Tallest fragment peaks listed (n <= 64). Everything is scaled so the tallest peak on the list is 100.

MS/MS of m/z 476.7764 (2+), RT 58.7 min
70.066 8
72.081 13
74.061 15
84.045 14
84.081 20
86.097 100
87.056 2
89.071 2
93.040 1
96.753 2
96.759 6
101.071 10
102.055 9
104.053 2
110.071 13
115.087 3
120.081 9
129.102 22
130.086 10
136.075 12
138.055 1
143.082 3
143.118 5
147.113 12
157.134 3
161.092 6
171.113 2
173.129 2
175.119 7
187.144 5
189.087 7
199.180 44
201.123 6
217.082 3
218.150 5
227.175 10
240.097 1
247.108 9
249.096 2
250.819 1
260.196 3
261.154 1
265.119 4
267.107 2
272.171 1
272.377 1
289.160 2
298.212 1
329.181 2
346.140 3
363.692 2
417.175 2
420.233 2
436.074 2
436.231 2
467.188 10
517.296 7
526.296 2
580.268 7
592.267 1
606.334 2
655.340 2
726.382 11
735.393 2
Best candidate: LLAEHEIK 99%
Modifications: none
Precursor error: -0.7 ppm
Intensity explained: 60%
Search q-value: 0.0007
Residues the ladder does not order: H5-E6
Matched peaks: 84.05: immonium E-H2O; 84.08: immonium K-NH3; 86.10: immonium L/I; 102.06: immonium E; 110.07: immonium H; 129.10: y1-H2O; 130.09: y1-NH3; 147.11: y1; 199.18: a2; 227.18: b2; 249.10: internal EH-H2O; 260.20: y2; 267.11: internal EH; 298.21: b3; 363.69: y6^2; 420.23: y7^2; 467.19: internal AEHE; 526.30: y4; 655.34: y5; 726.38: y6

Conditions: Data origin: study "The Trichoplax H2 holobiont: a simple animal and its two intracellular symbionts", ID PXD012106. Biological source: Trichoplax sp. H2. Recorded for this sample: material: whole animals. The digesting enzyme was trypsin. Measured on Q Exactive (HCD).